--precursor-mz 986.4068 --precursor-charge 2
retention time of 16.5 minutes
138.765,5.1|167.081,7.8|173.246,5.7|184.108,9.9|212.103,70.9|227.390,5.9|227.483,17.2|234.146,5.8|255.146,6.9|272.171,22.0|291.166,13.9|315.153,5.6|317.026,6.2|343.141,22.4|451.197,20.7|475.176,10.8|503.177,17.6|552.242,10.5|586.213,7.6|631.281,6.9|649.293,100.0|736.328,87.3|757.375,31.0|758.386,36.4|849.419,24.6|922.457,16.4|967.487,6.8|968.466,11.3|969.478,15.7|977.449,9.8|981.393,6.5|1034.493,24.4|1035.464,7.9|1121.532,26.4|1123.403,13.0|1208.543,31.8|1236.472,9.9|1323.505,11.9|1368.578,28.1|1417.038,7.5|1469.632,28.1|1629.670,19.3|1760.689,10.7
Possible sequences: {"PNMC[Carbamidomethyl]TC[Carbamidomethyl]SSGQISPTC[Carbamidomethyl]GSK": "very strong"}
Elemental formula: C75H126N24O30S4
Bonds covered: 14 of 17
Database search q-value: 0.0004
From protein: Fibrillin-2 (FBN2, F1MTZ4)
Neutral mass: 1970.799 Da
Assigned peaks: {"184.108": "a2", "212.103": "b2", "234.146": "y2", "291.166": "y3", "315.153": "a3", "343.141": "b3", "451.197": "y4", "475.176": "a4", "503.177": "b4", "552.242": "y5", "586.213": "b5-H2O", "631.281": "y6-H2O", "649.293": "y6", "736.328": "y7", "849.419": "y8", "1034.493": "y10", "1121.532": "y11", "1123.403": "b10", "1208.543": "y12", "1236.472": "b11", "1323.505": "b12", "1368.578": "y13", "1469.632": "y14", "1629.670": "y15", "1760.689": "y16"}

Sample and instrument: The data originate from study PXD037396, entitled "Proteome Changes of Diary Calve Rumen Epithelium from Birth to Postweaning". Sampled organism(s): Bos taurus. Sample details: strain: Holstein; material: rumen epithelium. Digestion enzyme: trypsin. The instrument was Q Exactive HF, and the fragmentation method was HCD.